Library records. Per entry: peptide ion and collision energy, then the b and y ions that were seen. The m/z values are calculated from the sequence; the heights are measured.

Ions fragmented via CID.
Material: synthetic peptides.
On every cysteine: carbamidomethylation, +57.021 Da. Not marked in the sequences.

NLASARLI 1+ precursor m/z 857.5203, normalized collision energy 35
245.1860 20 y2
299.1714 50 b3
386.2034 50 b4
401.2871 40 y3
457.2405 50 b5
472.3242 70 y4
559.3562 40 y5
613.3416 999 b6
630.3933 100 y6
726.4257 829 b7
743.4774 210 y7

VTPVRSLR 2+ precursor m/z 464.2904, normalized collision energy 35
175.1190 170 y1
201.1234 70 b2
266.1717 10 y4^2+
288.2030 20 y2
320.6925 20 b6^2+
364.2323 999 y6^2+
375.2350 100 y3
397.2445 30 b4
414.7561 200 y7^2+
531.3362 20 y4
553.3456 70 b5
630.4045 10 y5
640.3777 40 b6
727.4573 210 y6
753.4617 200 b7

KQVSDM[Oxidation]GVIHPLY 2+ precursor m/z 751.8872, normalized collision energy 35
257.1608 10 b2
295.1652 30 y2
356.2292 30 b3
392.2180 350 y3
443.2613 20 b4
529.2769 130 y4
530.7603 10 y9^2+
556.2819 170 b10^2+
558.2882 160 b5
574.2762 10 y10^2+
604.8082 90 b11^2+
623.8105 10 y11^2+
642.3610 80 y5
661.3503 999 b12^2+
687.8397 100 y12^2+
705.3236 20 b6
741.4294 30 y6
798.4509 50 y7
861.4135 70 b8
945.4863 220 y8
974.4976 270 b9
1060.5132 40 y9
1111.5564 799 b10
1147.5452 130 y10
1246.6136 120 y11
1374.6722 70 y12

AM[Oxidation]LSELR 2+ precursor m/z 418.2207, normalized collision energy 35
175.1190 70 y1
219.0798 290 b2
288.2030 180 y2
332.1638 200 b3
382.7022 160 y6^2+
504.2776 440 y4
548.2385 70 b5
617.3617 999 y5
661.3225 30 b6

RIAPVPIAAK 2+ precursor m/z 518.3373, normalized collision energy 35
147.1128 20 y1
218.1499 230 y2
270.1924 10 b2
289.1870 300 y3
317.7054 599 b6^2+
341.2296 50 b3
374.2474 260 b7^2+
402.2711 20 y4
409.7660 250 b8^2+
438.2823 20 b4
445.2845 30 b9^2+
499.3239 440 y5
537.3508 999 b5
634.4035 20 b6
695.4450 60 y7
747.4875 529 b7
766.4822 50 y8
818.5247 609 b8
879.5662 80 y9
889.5618 639 b9

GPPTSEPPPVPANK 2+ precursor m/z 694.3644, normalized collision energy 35
261.1557 20 y2
332.1928 10 y3
353.1819 20 b4
429.2456 330 y4
440.2140 40 b5
528.3140 20 y5
568.8010 10 y11^2+
569.2566 380 b6
617.3273 70 y12^2+
625.3668 30 y6
665.8537 20 y13^2+
666.3093 80 b7
722.4196 50 y7
763.3621 20 b8
819.4723 999 y8
948.5149 90 y9
959.4833 400 b10
1035.5470 70 y10
1127.5731 10 b12
1136.5946 20 y11
1233.6473 100 y12
1241.6161 50 b13

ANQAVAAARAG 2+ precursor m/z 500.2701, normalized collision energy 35
147.0764 40 y2
186.0873 30 b2
303.1775 330 y3
314.1459 110 b3
374.2146 370 y4
385.1830 250 b4
407.7301 170 y9^2+
427.2356 889 b9^2+
445.2518 420 y5
462.7541 649 b10^2+
464.7516 30 y10^2+
484.2514 569 b5
516.2889 999 y6
555.2885 220 b6
615.3573 470 y7
626.3256 210 b7
686.3944 300 y8
697.3628 190 b8
814.4530 80 y9
853.4639 200 b9